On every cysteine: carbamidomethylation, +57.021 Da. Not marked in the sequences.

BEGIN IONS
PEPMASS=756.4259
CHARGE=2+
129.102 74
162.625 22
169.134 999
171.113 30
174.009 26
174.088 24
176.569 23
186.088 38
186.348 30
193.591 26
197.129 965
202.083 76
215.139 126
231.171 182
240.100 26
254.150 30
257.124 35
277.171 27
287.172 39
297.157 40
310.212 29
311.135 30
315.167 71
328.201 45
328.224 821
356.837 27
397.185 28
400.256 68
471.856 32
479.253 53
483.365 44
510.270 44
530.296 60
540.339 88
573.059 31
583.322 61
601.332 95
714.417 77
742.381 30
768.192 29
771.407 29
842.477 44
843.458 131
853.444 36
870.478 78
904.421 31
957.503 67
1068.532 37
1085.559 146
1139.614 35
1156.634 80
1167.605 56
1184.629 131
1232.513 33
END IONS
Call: NSLKSAIENAGVPVL (high, 99%)
PTMs: none | Theoretical neutral mass: 1510.8355 Da | Intensity explained: 43% | Cleavages seen: 10 of 14 | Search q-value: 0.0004 | Observed mass: 1510.837 Da
Peak labels: a2 (174.088); b2 (202.083); y2 (231.171); internal-GVP (254.150); a3 (287.172); b3-H2O (297.157); y3-H2O (310.212); b3 (315.167); y3 (328.224); internal-LKSA (400.256); b9²⁺ (479.253); b5 (530.296); b6-H2O (583.322); b6 (601.332); b7 (714.417); b8 (843.458); b9 (957.503); b11-NH3 (1068.532); b11 (1085.559); a12 (1156.634); b12-NH3 (1167.605); b12 (1184.629)

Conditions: Species: Caenorhabditis elegans. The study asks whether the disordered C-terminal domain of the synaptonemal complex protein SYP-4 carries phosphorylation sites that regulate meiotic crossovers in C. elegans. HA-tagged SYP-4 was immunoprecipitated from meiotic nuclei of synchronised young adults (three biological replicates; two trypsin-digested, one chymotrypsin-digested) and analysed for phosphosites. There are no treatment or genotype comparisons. The sample: strain: syp-4::ha(ie29); gfp::cosa-1(meIs8); genotype: HA-tagged SYP-4, GFP-tagged COSA-1; material: meiotic nuclei from germline; time: young adult (48 hours after L1); medium: peptone-enriched nematode growth medium with E. coli OP50; treatment: bait: anti-HA antibody (SYP-4::HA); extract: anti-HA immunoprecipitation, in-gel digestion. enzyme=chymotrypsin.